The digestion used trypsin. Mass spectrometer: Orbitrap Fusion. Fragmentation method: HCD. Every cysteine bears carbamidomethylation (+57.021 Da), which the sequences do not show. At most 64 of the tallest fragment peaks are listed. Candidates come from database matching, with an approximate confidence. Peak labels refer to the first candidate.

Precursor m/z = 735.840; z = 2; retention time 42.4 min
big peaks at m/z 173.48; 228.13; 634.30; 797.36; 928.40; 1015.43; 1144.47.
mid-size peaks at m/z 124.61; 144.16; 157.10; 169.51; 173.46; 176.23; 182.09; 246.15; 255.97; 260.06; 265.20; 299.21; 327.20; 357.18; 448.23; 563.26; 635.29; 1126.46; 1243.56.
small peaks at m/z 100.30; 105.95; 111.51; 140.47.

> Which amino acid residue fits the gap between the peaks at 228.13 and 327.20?
The gap comes to 99.07. The residue that fits is valine (V), residue mass 99.07.

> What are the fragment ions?
1144.47 is y10, 1015.43 is y9, 797.36 is y7, 928.40 is y8, 228.13 is b3, 634.30 is y6, 299.21 is a4, 1243.56 is y11, 357.18 is int GAVE, 327.20 is b4, 563.26 is y5, 448.23 is y4, 1126.46 is y10-H2O, 157.10 is b2

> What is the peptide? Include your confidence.
VGAVESMYADMAAR, probability 0.99

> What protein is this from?
60S ribosomal protein L20 (rpl20Aa, B6K219), residues 99 to 112.

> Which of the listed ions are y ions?
y4, y5, y6, y7, y8, y9, y10 and y11.

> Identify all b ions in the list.
b2, b3 and b4.

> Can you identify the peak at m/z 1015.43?
It is y9 at m/z 1015.43: the last 9 residues (SMYADMAAR), charge 1+.